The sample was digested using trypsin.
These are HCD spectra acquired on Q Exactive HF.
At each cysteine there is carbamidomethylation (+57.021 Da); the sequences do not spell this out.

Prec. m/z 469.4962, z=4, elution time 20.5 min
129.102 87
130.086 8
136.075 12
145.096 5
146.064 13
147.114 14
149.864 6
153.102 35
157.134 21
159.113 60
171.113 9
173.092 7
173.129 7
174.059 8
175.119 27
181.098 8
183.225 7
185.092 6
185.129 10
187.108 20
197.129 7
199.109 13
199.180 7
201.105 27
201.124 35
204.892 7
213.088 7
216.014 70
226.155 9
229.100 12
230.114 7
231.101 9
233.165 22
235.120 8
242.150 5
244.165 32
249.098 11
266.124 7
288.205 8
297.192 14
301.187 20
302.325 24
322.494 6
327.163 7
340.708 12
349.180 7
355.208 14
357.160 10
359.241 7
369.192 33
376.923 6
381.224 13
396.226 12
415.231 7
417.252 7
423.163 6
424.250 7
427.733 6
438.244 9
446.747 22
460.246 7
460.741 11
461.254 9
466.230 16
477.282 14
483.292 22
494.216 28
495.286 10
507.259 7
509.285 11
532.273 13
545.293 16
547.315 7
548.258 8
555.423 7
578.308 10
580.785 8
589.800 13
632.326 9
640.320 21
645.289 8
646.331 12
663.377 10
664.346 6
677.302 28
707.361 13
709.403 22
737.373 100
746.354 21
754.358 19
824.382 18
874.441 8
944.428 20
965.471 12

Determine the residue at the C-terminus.
Lysine, written K.

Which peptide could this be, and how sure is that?
#1 SVKPAPTQTPMPMQHPK | 99%

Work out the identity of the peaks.
129.102 [y1-H2O], 130.086 [y1-NH3], 147.114 [y1], 159.113 [a2], 187.108 [b2], 226.155 [y2-H2O], 242.150 [b5^2], 244.165 [y2], 297.192 [b3-H2O], 322.494 [y8^3], 327.163 [internal PTQ], 357.160 [internal PMQ], 369.192 [y6^2], 381.224 [y3], 396.226 [b8-H2O^2], 446.747 [b9-H2O^2], 483.292 [b5], 494.216 [internal PMQH], 509.285 [y4], 640.320 [y5], 663.377 [b7-H2O], 737.373 [y6], 965.471 [y8]

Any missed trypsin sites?
None were missed.